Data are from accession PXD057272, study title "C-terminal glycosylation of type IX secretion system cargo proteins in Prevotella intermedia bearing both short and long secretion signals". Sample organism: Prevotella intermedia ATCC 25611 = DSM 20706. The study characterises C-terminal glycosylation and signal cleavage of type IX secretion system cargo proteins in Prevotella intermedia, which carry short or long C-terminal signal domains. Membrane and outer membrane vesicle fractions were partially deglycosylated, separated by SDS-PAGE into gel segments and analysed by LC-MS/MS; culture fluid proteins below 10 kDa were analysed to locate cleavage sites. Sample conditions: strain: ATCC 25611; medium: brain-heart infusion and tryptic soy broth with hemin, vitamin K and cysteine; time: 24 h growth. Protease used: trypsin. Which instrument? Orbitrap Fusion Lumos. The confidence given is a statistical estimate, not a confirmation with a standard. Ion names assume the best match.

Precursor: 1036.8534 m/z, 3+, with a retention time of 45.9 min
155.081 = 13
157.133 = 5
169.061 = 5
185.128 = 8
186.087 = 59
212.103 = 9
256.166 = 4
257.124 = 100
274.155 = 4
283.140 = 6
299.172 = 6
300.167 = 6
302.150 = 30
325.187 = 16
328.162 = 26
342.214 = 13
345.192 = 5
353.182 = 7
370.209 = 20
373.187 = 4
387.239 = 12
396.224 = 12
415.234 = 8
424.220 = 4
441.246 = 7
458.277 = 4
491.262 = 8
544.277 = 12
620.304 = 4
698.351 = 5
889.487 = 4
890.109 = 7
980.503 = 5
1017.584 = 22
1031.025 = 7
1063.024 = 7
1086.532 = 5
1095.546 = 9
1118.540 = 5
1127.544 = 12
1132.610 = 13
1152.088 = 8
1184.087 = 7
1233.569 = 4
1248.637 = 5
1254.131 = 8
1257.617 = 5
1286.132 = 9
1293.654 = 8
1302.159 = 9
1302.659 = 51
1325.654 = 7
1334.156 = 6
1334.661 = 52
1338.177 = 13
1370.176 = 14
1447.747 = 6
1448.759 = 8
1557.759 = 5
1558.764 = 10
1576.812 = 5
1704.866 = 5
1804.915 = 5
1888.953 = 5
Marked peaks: y(4) (491.262), y(5) (620.304), y(8) (1017.584), y(9) (1132.610), y(11) (1334.661), y(12) (1447.747), y(13) (1576.812), y(14) (1704.866), y(18)++ (1063.024), y(19)++ (1127.544), y(20)++ (1184.087), y(21)++ (1257.617), y(22)++ (1286.132), y(24)++ (1370.176), b(2) (186.087), b(3) (257.124), b(4) (370.209), b(5) (441.246), y(13)-H2O (1558.764), y(16)-CH4SO (1888.953), y(19)-H2O++ (1118.540), y(22)-CH4SO++ (1254.131), y(23)-H2O++ (1325.654), y(24)-CH4SO++ (1338.177), b(2)-NH3 (169.061), b(4)-NH3 (353.182), b(5)-NH3 (424.220), a(4) (342.214), internal PG (155.081), internal AI-CO (157.133), internal AI (185.128), internal AIA (256.166), internal NAI (299.172), internal PGF (302.150), internal APGF (373.187), internal PGFI (415.234), internal PGFIE (544.277), y(12) 13C (1448.759)
Interpretation: ANAIAPGFIETAM[Oxidation]TQQ[Deamidated]LSDDIRKEWASK [uncertain] / ANAIAPGFIETAM[Oxidation]TQ[Deamidated]QLSDDIRKEWASK [outside chance]
Too few site-determining ions to place the modification firmly.
Precursor neutral mass: 3107.538 Da